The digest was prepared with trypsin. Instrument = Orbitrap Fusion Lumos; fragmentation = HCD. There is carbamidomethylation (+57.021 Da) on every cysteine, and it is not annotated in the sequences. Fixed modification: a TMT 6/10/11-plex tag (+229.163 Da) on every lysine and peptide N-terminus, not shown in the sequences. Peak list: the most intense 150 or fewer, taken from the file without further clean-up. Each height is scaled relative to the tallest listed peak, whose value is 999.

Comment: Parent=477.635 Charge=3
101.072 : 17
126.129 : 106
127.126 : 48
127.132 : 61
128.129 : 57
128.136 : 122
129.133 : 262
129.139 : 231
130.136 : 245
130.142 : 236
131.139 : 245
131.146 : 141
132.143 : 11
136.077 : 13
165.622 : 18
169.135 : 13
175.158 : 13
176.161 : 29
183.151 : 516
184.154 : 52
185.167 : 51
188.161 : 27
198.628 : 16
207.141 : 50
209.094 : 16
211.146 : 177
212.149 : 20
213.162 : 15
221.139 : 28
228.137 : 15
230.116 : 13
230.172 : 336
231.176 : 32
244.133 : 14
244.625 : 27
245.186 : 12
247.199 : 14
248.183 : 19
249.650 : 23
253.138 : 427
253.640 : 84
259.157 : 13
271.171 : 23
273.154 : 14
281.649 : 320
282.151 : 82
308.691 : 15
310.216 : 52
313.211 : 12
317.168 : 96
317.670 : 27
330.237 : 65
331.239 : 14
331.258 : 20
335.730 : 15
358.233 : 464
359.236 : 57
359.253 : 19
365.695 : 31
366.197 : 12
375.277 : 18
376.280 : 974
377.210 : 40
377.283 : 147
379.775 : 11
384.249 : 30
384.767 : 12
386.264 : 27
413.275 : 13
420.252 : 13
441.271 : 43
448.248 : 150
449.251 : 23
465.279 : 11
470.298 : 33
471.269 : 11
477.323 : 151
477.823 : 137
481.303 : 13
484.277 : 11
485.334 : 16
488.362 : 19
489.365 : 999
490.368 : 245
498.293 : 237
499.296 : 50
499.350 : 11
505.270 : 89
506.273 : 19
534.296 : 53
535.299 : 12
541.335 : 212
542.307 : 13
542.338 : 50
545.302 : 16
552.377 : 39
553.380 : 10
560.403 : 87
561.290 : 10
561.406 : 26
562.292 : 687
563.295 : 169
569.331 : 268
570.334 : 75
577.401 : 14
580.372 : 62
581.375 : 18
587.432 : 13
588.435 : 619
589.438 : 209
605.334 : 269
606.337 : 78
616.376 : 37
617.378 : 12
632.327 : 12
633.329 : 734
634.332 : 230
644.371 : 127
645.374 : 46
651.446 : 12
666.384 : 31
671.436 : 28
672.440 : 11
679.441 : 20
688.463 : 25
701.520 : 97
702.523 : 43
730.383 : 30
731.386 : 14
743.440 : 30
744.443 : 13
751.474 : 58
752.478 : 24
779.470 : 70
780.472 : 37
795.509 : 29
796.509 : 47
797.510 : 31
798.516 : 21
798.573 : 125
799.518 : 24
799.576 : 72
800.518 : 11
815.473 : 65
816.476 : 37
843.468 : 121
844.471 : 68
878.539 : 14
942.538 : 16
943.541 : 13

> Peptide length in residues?
Residues: 9.

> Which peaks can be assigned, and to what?
376.280 [y1], 489.365 [y2], 245.186 [y2++], 588.435 [y3], 701.520 [y4], 798.573 [y5], 358.233 [b1], 505.270 [b2], 562.292 [b3], 633.329 [b4], 730.383 [b5], 843.468 [b6], 942.538 [b7], 359.253 [y1-NH3], 441.271 [b2-CH4SO], 498.293 [b3-CH4SO], 569.331 [b4-CH4SO], 666.384 [b5-CH4SO], 779.470 [b6-CH4SO], 878.539 [b7-CH4SO], 330.237 [a1], 534.296 [a3], 605.334 [a4], 815.473 [a6], 183.151 [PI-CO internal], 185.167 [IV-CO internal], 211.146 [PI internal], 213.162 [IV internal], 310.216 [PIV internal], 101.072 [imm Q], 230.172 [whole tag], 126.129 [reporter], 127.126 [reporter], 127.132 [reporter], 128.129 [reporter], 128.136 [reporter], 129.133 [reporter], 129.139 [reporter], 130.136 [reporter], 130.142 [reporter], 131.139 [reporter], 131.146 [reporter], 132.143 [reporter M+1], 184.154 [PI-CO internal M+1], 212.149 [PI internal M+1], 231.176 [whole tag M+1], 331.239 [a1 M+1], 359.236 [b1 M+1], 377.283 [y1 M+1], 490.368 [y2 M+1], 499.296 [b3-CH4SO M+1], 506.273 [b2 M+1], 535.299 [a3 M+1], 563.295 [b3 M+1], 570.334 [b4-CH4SO M+1], 589.438 [y3 M+1], 606.337 [a4 M+1], 634.332 [b4 M+1], 702.523 [y4 M+1], 731.386 [b5 M+1], 780.472 [b6-CH4SO M+1], 799.576 [y5 M+1], 816.476 [a6 M+1], 844.471 [b6 M+1], 943.541 [b7 M+1]

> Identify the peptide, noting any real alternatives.
QM[Oxidation]GAPIVLK
Confidence in the match: 99%

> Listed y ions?
y1, y2, y3, y4 and y5.

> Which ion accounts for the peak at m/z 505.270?
The ion b2 gives the peak at m/z 505.270; it corresponds to the first 2 residues (QM), charge 1+.